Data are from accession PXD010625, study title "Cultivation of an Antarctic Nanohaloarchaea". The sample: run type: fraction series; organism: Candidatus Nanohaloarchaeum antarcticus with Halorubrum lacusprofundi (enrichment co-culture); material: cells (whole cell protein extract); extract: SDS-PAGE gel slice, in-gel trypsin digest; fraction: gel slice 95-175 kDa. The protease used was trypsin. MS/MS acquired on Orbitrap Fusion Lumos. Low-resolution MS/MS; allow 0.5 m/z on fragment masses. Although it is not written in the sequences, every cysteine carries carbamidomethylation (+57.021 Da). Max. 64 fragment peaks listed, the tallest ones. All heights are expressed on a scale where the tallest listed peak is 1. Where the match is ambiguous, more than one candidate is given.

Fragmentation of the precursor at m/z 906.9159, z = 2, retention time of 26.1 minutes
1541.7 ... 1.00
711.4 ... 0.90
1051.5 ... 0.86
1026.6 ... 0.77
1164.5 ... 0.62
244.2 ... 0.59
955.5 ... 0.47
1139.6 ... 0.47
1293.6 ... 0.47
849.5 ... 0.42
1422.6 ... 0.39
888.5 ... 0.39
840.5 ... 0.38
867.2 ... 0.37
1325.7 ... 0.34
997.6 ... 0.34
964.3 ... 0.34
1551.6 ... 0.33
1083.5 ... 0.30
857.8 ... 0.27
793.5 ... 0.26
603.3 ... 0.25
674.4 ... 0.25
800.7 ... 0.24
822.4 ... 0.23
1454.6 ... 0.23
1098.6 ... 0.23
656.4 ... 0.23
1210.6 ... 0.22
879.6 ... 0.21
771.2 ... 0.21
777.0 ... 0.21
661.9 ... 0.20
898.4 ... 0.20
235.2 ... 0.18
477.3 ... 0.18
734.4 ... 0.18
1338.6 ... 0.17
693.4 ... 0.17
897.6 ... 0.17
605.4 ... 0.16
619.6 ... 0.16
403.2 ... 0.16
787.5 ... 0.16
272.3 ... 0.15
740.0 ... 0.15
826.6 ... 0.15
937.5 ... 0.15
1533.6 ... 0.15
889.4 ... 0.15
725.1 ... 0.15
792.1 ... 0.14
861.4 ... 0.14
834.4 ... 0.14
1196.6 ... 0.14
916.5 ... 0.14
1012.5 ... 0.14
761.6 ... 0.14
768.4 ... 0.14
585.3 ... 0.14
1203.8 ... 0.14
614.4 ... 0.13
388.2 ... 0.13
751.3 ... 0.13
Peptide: not identified
Measured neutral mass: 1811.817 Da